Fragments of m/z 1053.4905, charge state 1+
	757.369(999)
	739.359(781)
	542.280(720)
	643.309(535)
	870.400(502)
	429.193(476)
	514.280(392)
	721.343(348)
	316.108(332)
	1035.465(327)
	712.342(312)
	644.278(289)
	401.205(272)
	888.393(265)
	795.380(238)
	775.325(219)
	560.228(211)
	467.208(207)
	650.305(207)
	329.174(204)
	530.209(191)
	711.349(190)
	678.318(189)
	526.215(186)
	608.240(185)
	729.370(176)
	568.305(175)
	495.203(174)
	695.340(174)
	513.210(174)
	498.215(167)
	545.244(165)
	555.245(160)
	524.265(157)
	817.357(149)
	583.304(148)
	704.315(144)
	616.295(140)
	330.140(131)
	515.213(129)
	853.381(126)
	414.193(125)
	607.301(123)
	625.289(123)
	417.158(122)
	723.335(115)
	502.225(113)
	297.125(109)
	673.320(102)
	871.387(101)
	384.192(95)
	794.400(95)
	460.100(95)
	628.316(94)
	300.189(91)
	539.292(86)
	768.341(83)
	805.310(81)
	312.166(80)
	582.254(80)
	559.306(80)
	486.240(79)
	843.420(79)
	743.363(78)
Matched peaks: 757.369 -> b7+; 739.359 -> b7-H2O+; 542.280 -> b5+; 870.400 -> b8-H2O+; 429.193 -> b4+; 514.280 -> a5+; 721.343 -> y6-NH3+; 316.108 -> b3+; 1035.465 -> precursor-H2O+; 888.393 -> b8+; 329.174 -> internal-LNT; 729.370 -> a7+; 495.203 -> y4-NH3+; 524.265 -> b5-H2O+; 853.381 -> y7+; 607.301 -> y5-H2O+; 625.289 -> y5+; 297.125 -> y2+; 871.387 -> b8-NH3+
Likeliest peptide: AEDILNTMF
Reliability: very strong
Modifications: none | Elemental formula: C46H72N10O16S | Intensity explained: 48% | Cleavages seen: 6 of 8 | From protein: Protein flightless-1 homolog (FLII, Q13045) | Position in protein: 1117-1125 | Neutral mass: 1052.483 Da

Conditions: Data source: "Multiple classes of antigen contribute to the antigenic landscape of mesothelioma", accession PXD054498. Species of origin: Homo sapiens. The peptides under study were measured in the absence of a protease digestion step. The mass spectrometer used for acquisition was Bruker Daltonics timsTOF series.